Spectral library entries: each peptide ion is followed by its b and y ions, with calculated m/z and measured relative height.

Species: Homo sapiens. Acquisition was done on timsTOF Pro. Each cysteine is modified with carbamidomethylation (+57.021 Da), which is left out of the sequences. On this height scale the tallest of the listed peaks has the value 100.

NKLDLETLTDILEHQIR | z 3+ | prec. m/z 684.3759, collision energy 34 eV
341.685 78 y5++
356.229 94 b3+
398.227 78 y6++
471.256 71 b4+
553.320 79 y4+
572.298 60 b10++
619.349 99 y10++
669.872 77 y11++
682.363 86 y5+
685.382 41 b12++
713.383 61 b6+
734.394 58 y12++
795.447 52 y6+
814.430 92 b7+
848.449 100 y14++
904.991 66 y15++
908.531 56 y7+
1023.558 35 y8+
1124.606 56 y9+
1237.690 41 y10+
1256.673 24 b11+

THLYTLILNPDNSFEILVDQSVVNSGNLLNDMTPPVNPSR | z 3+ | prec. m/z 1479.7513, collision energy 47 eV
383.714 100 y7++
473.247 73 y4+
515.261 57 b4+
766.421 71 y7+
842.477 10 b7+
867.468 42 y8+
955.561 31 b8+
1227.108 70 y23++

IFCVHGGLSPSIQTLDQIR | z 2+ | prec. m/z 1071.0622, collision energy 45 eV
261.160 90 b2+
421.190 68 b3+
657.318 85 b5+
714.339 70 b6+
884.445 41 b8+
1170.648 100 y10+
1257.680 42 y11+

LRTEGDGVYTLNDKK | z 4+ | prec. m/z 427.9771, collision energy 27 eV
275.208 56 y2+
390.235 58 y3+
496.246 49 b9++
500.283 41 b4+
504.278 63 y4+
557.304 62 b5+
617.362 100 y5+
672.331 44 b6+
718.409 39 y6+
729.353 51 b7+
828.421 32 b8+
881.473 42 y7+
980.541 28 y8+

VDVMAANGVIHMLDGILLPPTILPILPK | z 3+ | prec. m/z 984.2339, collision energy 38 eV
544.858 100 y10++
567.386 42 y5+
587.286 32 b6+
601.400 63 y11++
680.471 52 y6+
762.371 33 b15++
818.913 51 b16++
857.419 32 b9+
875.455 84 b17++
931.997 72 b18++
991.655 46 y9+
1088.708 41 y10+
1201.792 25 y11+
1314.876 54 y12+
1351.686 37 b13+

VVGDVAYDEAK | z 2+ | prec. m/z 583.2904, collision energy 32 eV
347.193 100 y3+
371.193 22 b4+
462.219 39 y4+
625.283 77 y5+
696.320 46 y6+
795.388 31 y7+
910.415 34 y8+
967.437 93 y9+
1066.505 58 y10+